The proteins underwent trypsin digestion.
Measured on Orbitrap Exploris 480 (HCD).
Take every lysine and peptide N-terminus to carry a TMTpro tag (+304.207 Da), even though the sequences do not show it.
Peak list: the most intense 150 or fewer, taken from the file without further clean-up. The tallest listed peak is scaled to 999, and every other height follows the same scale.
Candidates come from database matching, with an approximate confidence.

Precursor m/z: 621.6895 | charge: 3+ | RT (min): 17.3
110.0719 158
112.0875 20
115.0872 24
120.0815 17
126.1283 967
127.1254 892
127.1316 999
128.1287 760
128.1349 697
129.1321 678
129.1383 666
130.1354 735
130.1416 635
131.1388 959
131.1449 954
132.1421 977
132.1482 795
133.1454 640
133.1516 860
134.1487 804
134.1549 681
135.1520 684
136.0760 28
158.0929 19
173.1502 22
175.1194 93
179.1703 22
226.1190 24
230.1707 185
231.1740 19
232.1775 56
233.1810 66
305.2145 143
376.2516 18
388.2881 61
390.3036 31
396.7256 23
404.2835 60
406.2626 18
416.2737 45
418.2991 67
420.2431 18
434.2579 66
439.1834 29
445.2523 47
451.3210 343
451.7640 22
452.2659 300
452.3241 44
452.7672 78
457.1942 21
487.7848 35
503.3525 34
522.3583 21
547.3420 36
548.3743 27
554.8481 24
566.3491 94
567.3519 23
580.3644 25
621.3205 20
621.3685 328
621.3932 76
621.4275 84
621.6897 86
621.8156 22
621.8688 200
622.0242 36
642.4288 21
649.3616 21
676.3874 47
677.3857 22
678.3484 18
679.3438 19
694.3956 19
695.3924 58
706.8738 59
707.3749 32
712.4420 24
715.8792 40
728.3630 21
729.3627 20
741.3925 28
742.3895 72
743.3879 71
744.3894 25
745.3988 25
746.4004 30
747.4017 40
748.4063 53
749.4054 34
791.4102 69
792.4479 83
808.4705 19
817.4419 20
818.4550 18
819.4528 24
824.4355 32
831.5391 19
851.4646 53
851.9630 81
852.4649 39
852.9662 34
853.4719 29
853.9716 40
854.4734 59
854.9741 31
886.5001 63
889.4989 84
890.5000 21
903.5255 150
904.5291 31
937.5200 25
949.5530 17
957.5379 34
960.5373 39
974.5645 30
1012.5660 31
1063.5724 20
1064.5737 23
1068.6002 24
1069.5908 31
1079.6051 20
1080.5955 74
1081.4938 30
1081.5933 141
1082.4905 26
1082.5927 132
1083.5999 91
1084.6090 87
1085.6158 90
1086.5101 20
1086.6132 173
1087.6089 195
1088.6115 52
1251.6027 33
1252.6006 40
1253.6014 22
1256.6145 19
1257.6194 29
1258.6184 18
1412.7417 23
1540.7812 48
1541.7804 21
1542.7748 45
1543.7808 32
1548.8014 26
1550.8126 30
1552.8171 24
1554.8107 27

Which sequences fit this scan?
VVREDAPPEDK (prob. 99%)

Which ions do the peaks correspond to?
imm. R-NH3 112.0875, reporter 126.1283, reporter 127.1254, reporter 127.1316, reporter 128.1287, reporter 128.1349, reporter 129.1321, reporter 129.1383, reporter 130.1354, reporter 130.1416, reporter 131.1388, reporter 131.1449, reporter 132.1421, reporter 132.1482, reporter 133.1454, reporter 133.1516, reporter 134.1487, reporter 134.1549, reporter 135.1520, cleaved tag 305.2145, y_4²⁺ 396.7256, b_1 404.2835, internal-PPED 439.1834, y_5²⁺ 445.2523, y_1 451.3210, b_5²⁺ 452.2659, y_1 M+1 452.3241, b_5²⁺ M+1 452.7672, b_6²⁺ 487.7848, b_2 503.3525, y_2 566.3491, y_2 M+1 567.3519, precursor³⁺ 621.6897, precursor³⁺ M+1 622.0242, b_3-NH3 642.4288, b_9²⁺ 649.3616, y_3-H2O 677.3857, y_3 695.3924, b_10²⁺ 706.8738, b_10²⁺ M+1 707.3749, y_4 792.4479, b_5-NH3 886.5001, y_5 889.4989, y_5 M+1 890.5000, b_5 903.5255, b_5 M+1 904.5291, b_6-NH3 957.5379, y_6 960.5373, b_6 974.5645, b_10 1412.7417

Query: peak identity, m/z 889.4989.
m/z 889.4989 represents y_5, namely the last 5 residues (PPEDK), charge 1+.

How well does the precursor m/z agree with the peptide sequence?
The calculated m/z equals 621.6871; accordingly, the error equals +3.9 ppm.

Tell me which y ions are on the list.
y1, y2, y3, y4, y5 and y6.